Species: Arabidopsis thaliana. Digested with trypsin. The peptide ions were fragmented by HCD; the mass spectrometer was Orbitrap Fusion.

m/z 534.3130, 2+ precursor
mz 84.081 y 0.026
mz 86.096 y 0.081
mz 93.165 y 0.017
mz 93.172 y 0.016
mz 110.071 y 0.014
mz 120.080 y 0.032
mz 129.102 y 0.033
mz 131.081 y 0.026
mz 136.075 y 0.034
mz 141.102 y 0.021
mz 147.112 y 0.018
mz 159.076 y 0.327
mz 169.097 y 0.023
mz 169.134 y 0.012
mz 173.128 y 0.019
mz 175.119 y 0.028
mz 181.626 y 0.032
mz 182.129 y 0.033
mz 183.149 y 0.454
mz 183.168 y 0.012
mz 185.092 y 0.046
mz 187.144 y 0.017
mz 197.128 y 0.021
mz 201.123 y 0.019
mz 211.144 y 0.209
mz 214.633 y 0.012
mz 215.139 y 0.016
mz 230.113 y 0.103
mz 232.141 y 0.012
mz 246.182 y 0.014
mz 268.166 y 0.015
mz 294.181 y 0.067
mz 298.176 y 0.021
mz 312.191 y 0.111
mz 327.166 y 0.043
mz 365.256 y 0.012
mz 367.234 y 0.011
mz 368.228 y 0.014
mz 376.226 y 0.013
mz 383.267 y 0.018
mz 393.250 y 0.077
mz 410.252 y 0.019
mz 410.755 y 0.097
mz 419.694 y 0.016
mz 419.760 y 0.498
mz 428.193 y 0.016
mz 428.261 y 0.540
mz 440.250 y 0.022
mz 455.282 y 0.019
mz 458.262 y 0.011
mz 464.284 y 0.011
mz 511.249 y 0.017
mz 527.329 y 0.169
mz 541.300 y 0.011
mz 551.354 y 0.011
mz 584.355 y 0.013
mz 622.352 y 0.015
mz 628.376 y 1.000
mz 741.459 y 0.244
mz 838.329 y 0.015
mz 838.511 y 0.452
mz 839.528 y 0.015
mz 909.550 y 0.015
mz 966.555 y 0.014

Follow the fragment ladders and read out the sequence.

For precursor m/z 534.3130 and charge 2+: neutral mass 1066.611 Da.

Take water plus a proton (19.018) as the start and read the y series from the C-terminus:
y1 175.119: +156.101 = R
y2 232.141: +57.022 = G
y4 428.261: +196.120 = maybe P + V; order not shown
y5 527.329: +99.068 = V
y6 628.376: +101.047 = T
y7 741.459: +113.083 = L/I
y8 838.511: +97.052 = P
y9 909.550: +71.039 = A
Step from the last y ion to MH+: 158.07 = maybe A + S, or G + T; order not shown

b series, read from the N-terminus, starting from a proton (1.007):
b2 159.076: +158.069 = maybe A + S, or G + T; order not shown
b3 230.113: +71.037 = A
b4 327.166: +97.053 = P
b5 440.250: +113.084 = L/I
b6 541.300: +101.050 = T

These singly charged ions give only part of the sequence: <158.069>APLTV<196.120>GR. L = Leu or Ile.

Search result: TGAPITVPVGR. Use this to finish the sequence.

Gap 158.069 -> TG (158.069)
Gap 196.120 -> PV (196.121)
Calculated mass 1066.613 Da; observed 1066.611 Da.

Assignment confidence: confident, 99%
Ion assignments: 86.096 is imm. L/I, 131.081 is a2+, 141.102 is AP-CO internal, 159.076 is b2+, 169.097 is AP internal, 169.134 is VP-CO internal, 173.128 is TV-CO internal, 175.119 is y1+, 183.149 is PI-CO internal, 187.144 is IT-CO internal, 197.128 is VP internal, 201.123 is TV internal, 211.144 is PI internal, 215.139 is IT internal, 230.113 is b3+, 232.141 is y2+, 294.181 is PIT-H2O internal, 298.176 is TVP internal, 312.191 is PIT internal, 327.166 is b4+, 410.252 is y4-H2O+, 410.755 is y8-H2O++, 419.760 is y8++, 428.261 is y4+, 440.250 is b5+, 455.282 is y9++, 527.329 is y5+, 541.300 is b6+, 622.352 is b7-H2O+, 628.376 is y6+, 741.459 is y7+, 838.511 is y8+, 909.550 is y9+